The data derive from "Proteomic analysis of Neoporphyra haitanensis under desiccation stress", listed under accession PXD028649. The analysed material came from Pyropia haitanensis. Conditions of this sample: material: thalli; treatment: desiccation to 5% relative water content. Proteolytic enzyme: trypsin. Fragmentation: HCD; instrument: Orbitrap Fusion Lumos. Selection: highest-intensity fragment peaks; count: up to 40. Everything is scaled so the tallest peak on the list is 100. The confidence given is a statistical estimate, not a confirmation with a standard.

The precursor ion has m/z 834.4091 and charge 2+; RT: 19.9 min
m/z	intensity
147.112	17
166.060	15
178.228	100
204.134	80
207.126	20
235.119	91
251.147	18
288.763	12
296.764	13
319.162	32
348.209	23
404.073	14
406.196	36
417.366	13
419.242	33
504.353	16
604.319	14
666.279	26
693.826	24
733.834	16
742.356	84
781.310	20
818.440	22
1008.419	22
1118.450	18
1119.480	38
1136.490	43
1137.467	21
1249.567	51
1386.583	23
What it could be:
1. LAPHIQQVDMESN[+0.9840]GK, probability 99%
Elemental formula: C70H114N20O25S
Calculated monoisotopic mass: 1666.7985 Da
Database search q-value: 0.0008
Source protein: Uncharacterized protein (I4F81_005154, A0ACC3BY12)
Measured neutral mass: 1666.804 Da
Marked peaks:
mz,ion
147.112,y1
204.134,y2
319.162,y3
406.196,y4
666.279,y6
781.310,y7
1008.419,y9
1136.490,y10
1249.567,y11
693.826,y12++
742.356,y13++
419.242,b4
1119.480,y10-NH3
733.834,y13-NH3++
207.126,internal-PH-CO
235.119,internal-PH
604.319,internal-PHIQQ